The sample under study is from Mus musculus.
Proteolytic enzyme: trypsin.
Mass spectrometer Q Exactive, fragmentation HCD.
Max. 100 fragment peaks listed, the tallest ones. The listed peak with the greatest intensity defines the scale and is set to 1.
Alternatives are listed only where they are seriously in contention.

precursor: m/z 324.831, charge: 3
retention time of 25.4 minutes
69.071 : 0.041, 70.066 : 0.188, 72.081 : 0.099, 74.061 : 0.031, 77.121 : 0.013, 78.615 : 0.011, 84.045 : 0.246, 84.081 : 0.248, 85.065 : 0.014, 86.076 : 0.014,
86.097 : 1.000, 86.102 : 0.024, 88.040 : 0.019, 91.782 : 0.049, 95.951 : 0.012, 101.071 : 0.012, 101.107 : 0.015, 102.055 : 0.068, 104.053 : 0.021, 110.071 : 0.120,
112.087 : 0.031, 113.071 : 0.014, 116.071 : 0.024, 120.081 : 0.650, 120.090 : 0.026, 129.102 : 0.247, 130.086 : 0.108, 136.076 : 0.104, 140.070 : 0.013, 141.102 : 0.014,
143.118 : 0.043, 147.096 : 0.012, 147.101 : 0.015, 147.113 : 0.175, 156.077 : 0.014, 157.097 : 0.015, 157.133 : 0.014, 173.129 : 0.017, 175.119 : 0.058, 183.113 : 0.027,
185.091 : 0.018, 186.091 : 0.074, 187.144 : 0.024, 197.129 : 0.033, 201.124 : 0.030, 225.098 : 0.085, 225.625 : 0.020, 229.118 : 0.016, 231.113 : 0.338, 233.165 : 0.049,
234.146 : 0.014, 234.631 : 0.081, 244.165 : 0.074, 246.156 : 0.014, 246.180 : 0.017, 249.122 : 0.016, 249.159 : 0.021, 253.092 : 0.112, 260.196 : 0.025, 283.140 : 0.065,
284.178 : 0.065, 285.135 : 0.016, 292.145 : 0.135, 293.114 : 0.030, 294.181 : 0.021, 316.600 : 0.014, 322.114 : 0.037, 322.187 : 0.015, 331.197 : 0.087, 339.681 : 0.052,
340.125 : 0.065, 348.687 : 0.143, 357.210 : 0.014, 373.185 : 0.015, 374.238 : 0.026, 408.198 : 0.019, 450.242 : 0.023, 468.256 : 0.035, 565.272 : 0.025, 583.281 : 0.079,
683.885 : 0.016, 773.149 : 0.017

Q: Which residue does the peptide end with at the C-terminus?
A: The residue is lysine (K).

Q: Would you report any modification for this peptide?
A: Nope.

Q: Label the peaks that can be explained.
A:
147.113: y1 +K
74.061: y1²⁺
244.165: y2 +P
331.197: y3 +S
468.256: y4 +H
234.631: y4²⁺
583.281: y5 +D
292.145: y5²⁺
348.687: y6²⁺ +I
129.102: y1-H2O
130.086: y1-NH3
157.097: y3-H2O²⁺
450.242: y4-H2O
225.625: y4-H2O²⁺
565.272: y5-H2O
283.140: y5-H2O²⁺
339.681: y6-H2O²⁺
102.055: a1
249.122: a2
185.091: int(SP)
201.124: int(ID-CO)
225.098: int(HS)
229.118: int(ID)
253.092: int(DH)
322.114: int(DHS-H2O)
340.125: int(DHS)
70.066: P immonium
84.045: E-H2O immonium
84.081: K-NH3 immonium
86.097: L/I immonium
88.040: D immonium
101.107: K immonium
110.071: H immonium
120.081: F immonium

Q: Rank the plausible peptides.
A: EFIDHSPK (confidence 0.99)

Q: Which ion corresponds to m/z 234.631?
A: The m/z 234.631 peak is y4²⁺, meaning the last 4 residues (HSPK), charge 2+.

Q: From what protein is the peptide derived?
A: NADH dehydrogenase [ubiquinone] 1 beta subcomplex subunit 5, mitochondrial (Ndufb5, Q9CQH3), residues 177 to 184.

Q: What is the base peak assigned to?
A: At m/z 86.097 the ion is L/I immonium, which denotes the immonium ion of leucine or isoleucine.